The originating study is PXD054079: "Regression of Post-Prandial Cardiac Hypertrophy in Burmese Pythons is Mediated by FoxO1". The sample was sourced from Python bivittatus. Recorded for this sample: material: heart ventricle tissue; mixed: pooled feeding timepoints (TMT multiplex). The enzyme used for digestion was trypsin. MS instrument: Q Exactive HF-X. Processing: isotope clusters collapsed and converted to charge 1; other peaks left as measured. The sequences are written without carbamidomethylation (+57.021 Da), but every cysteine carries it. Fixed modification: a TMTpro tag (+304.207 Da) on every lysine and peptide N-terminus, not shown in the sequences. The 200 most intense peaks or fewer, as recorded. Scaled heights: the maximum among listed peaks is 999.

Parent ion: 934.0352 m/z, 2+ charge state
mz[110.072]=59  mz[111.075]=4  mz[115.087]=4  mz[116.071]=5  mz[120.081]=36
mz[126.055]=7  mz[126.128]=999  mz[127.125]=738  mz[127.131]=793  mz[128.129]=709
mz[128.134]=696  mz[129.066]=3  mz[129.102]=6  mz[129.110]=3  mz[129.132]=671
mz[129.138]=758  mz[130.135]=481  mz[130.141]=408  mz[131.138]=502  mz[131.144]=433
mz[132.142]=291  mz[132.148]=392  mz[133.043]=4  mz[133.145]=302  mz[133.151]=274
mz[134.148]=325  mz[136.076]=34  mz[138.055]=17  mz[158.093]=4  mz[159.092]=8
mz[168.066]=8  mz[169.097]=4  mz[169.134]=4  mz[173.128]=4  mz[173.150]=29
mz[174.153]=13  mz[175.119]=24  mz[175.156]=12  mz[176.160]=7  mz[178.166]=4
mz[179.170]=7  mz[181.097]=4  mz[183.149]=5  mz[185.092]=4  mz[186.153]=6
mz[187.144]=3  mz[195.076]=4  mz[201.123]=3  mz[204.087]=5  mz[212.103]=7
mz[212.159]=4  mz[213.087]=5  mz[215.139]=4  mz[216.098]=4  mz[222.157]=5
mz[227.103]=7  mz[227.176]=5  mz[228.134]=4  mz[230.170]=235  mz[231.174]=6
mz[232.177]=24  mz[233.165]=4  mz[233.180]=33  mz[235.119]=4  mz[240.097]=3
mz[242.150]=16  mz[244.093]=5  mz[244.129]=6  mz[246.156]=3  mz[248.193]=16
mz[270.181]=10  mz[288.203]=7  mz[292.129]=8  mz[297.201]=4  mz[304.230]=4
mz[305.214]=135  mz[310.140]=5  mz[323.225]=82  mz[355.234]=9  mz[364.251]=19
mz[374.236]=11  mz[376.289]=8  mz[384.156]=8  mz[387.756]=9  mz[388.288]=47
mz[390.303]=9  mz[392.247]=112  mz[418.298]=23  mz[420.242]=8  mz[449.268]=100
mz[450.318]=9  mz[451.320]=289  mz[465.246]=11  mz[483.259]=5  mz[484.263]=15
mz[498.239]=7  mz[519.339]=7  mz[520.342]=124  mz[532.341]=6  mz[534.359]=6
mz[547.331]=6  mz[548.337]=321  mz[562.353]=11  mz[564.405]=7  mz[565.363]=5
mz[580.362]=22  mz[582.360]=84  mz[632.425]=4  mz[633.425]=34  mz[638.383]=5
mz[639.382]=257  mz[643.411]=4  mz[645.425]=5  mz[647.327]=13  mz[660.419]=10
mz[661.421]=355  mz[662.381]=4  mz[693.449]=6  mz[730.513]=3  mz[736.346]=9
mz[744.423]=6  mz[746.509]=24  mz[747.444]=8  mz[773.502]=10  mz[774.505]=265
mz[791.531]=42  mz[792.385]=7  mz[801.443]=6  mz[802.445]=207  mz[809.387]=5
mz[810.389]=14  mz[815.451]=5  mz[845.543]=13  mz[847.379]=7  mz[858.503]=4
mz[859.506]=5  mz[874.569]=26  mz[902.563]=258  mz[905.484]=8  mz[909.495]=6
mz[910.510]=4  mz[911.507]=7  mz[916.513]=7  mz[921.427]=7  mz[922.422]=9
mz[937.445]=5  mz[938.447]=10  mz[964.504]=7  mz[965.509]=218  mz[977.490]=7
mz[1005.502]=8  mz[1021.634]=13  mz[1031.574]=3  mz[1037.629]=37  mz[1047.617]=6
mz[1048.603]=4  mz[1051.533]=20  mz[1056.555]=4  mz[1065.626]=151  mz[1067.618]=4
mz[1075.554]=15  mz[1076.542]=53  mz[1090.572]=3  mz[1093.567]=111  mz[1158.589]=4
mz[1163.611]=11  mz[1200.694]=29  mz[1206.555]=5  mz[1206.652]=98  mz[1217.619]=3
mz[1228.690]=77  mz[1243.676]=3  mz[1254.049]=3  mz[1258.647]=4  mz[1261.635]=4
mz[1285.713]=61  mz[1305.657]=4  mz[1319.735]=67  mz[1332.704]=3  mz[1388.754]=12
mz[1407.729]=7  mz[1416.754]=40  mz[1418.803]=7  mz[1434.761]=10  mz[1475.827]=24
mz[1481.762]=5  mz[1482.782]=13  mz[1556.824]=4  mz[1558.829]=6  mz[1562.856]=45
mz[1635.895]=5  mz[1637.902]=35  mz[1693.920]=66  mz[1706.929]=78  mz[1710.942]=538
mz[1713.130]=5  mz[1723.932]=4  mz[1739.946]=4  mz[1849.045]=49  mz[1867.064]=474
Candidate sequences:
- SGVLLQYYGMK (99%)
Calculated mass: 1866.0570 Da
Share of listed intensity explained: 85%
Bonds covered: 10 of 10
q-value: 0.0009
Stretches of unproven order: none
Fragment ions: 126.128 reporter, 127.125 reporter, 127.131 reporter, 128.129 reporter, 128.134 reporter, 129.132 reporter, 129.138 reporter, 130.135 reporter, 130.141 reporter, 131.138 reporter, 131.144 reporter, 132.142 reporter, 132.148 reporter, 133.145 reporter, 133.151 reporter, 134.148 reporter, 136.076 immonium Y, 227.176 int(LL), 242.150 int(LQ), 270.181 int(GVL), 292.129 int(QY), 305.214 intact tag, 355.234 int(LLQ), 364.251 a1, 384.156 int(YYG), 392.247 b1, 449.268 b2, 451.320 y1, 483.259 y5(2+), 520.342 a3, 548.337 b3, 582.360 y2, 633.425 a4, 639.382 y3, 643.411 b4-H2O, 661.421 b4, 746.509 a5, 774.505 b5, 802.445 y4, 874.569 a6, 902.563 b6, 965.509 y5, 1037.629 a7, 1047.617 b7-H2O, 1048.603 b7-NH3, 1065.626 b7, 1076.542 y6-NH3, 1093.567 y6, 1200.694 a8, 1206.652 y7, 1228.690 b8, 1285.713 b9, 1319.735 y8, 1388.754 a10, 1416.754 b10, 1418.803 y9, 1475.827 y10, 1867.064 p